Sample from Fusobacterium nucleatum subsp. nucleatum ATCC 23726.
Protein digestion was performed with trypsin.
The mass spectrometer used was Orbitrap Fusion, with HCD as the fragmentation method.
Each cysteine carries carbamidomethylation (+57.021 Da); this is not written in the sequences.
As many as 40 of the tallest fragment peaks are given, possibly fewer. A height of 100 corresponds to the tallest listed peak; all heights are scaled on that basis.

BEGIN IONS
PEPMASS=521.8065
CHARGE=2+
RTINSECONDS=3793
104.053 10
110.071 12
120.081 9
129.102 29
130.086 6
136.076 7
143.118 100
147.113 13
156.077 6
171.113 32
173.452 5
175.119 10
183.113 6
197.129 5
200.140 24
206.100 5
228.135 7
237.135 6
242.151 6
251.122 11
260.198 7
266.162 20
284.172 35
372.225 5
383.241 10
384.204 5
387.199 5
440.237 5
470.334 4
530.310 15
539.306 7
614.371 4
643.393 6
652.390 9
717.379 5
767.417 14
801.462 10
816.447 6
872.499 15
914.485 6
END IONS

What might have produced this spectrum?
GIAGTIFVHK
Estimated confidence: 0.99

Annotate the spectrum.
- H immonium, 110.071
- F immonium, 120.081
- y(1)-H2O, 129.102
- y(1)-NH3, 130.086
- a(2), 143.118
- y(1), 147.113
- b(2), 171.113
- int(VH), 237.135
- b(3), 242.151
- y(2)-H2O, 266.162
- y(2), 284.172
- y(3), 383.241
- int(FVH), 384.204
- y(4), 530.310
- y(5), 643.393
- y(7), 801.462
- y(8), 872.499